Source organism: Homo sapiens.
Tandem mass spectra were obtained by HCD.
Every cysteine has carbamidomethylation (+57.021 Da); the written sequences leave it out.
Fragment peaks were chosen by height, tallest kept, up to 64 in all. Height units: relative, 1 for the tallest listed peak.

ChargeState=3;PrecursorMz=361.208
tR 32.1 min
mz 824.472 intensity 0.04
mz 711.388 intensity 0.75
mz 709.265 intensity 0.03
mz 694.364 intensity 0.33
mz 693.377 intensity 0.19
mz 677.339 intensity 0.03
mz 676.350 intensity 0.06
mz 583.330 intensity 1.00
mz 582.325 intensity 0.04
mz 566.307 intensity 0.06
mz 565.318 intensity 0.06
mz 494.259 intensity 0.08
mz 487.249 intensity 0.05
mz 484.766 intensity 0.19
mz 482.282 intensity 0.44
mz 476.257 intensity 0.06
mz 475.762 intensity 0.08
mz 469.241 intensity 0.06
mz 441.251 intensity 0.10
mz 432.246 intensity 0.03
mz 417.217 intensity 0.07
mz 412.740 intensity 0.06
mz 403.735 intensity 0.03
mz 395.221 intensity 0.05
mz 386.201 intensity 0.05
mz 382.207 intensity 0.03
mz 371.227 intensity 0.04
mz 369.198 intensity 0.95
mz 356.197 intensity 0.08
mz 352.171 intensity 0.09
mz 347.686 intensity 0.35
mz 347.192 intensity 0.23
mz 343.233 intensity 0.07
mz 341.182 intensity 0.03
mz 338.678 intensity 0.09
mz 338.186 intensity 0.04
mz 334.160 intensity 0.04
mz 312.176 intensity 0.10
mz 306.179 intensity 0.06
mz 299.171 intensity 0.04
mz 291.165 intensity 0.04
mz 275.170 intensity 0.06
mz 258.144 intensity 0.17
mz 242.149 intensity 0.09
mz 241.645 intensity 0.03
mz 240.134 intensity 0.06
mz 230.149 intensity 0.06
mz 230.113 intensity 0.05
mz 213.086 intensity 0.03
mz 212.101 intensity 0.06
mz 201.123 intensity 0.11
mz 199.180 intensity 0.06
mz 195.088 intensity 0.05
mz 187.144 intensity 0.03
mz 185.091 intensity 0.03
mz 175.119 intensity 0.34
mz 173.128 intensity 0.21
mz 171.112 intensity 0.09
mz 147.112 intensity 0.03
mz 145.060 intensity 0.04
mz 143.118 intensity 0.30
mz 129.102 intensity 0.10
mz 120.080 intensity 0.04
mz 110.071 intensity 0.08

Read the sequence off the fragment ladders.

Given a precursor m/z of 361.208 and a charge of 3+, the neutral mass equals 1080.602 Da.

The y series goes from the C-terminus, and its starting value is water plus a proton (19.018):
y1 175.119: +156.101 = R
y2 312.176: +137.057 = H
y3 369.198: +57.022 = G
y4 482.282: +113.084 = L/I
y5 583.330: +101.048 = T
y6 711.388: +128.058 = Q
y7 824.472: +113.084 = L/I
Delta mass, final y ion to intact peptide (MH+): 257.14 = a gap (could be E + K, or R + T, in either order)

The b-ion series, read from the N-terminus, with a start of 1.007 (one proton):
b2 201.123: +200.116 = a gap (could be L/I + S, or T + V, in either order)
b3 258.144: +57.021 = G
b4 371.227: +113.083 = L/I

Reading, N- to C-terminus: <gap 200.116>GLQTLGHR (unresolved stretches are given as masses). Mass does not tell L from I, so L stands for either.

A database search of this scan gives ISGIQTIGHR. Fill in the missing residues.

200.116: IS, 200.116 by calculation
The whole peptide comes to 1080.604 Da, against 1080.602 measured.

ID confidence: firm
Peak assignments: immonium H (110.07) | internal GI-CO (143.12) | internal SG (145.06) | internal GI (171.11) | a2 (173.13) | y1 (175.12) | internal GH (195.09) | b2 (201.12) | internal QT-H2O (212.10) | internal QT (230.11) | a3 (230.15) | b3-H2O (240.13) | y4^2+ (241.65) | internal IQ (242.15) | b3 (258.14) | internal GIQ (299.17) | y2 (312.18) | a4 (343.23) | y6-H2O^2+ (347.19) | y6-NH3^2+ (347.69) | y3-NH3 (352.17) | y6^2+ (356.20) | y3 (369.20) | b4 (371.23) | internal SGIQ (386.20) | y7-H2O^2+ (403.74) | y7^2+ (412.74) | y8-H2O^2+ (432.25) | y8^2+ (441.25) | y9-H2O^2+ (475.76) | y9-NH3^2+ (476.26) | y4 (482.28) | y9^2+ (484.77) | y5-H2O (565.32) | y5-NH3 (566.31) | b6-H2O (582.33) | y5 (583.33) | y6-H2O (693.38) | y6-NH3 (694.36) | y6 (711.39) | y7 (824.47)